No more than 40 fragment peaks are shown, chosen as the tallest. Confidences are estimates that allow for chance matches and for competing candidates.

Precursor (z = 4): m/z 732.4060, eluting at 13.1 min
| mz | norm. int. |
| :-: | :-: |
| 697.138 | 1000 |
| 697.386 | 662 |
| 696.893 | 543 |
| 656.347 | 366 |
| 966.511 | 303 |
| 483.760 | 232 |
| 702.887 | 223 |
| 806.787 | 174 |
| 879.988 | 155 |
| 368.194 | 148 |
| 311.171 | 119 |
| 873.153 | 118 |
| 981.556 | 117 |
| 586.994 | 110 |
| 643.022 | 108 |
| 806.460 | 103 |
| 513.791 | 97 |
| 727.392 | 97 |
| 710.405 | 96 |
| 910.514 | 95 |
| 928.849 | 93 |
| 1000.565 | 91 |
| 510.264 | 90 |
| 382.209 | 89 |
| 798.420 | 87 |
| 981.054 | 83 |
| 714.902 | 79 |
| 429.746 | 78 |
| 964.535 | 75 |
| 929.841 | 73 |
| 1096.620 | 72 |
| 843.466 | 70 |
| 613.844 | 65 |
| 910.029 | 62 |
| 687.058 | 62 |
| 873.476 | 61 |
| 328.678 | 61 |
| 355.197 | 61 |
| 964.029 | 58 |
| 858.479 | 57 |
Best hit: AAPAAQPKPPAPAPEKPAAAKPAAAPAQAGGR [fairly confident]
Error: +0.4 ppm
Bond coverage: 11 of 31
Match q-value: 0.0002
Taxon: Myxococcus xanthus
Cleavage: one end was not made by the enzyme
What each peak is:
697.14	y30++++ iso1
697.39	y30++++ iso2
696.89	y30++++
656.35	y7
966.51	y11
483.76	y11++
702.89	y16++
806.79	y26+++ iso1
879.99	y19++
368.19	int(PAAQ)
311.17	b4
981.56	b21++ iso1
586.99	y19+++
643.02	y21+++
806.46	y26+++
727.39	y8
710.41	b23+++
928.85	y30+++
1000.57	b11
510.26	b6
382.21	b5
798.42	y9
981.05	b21++
964.54	y21++ iso1
328.68	y7++
355.20	int(PEK)
964.03	y21++

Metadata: The sample is from Myxococcus xanthus DK 1622. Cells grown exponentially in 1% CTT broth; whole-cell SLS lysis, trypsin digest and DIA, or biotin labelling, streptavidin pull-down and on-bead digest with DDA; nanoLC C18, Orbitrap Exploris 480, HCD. Conditions of this sample: strain: DK1622 background; material: cells. The peptides result from digestion with trypsin. Which instrument and fragmentation? Orbitrap Exploris 480 and HCD.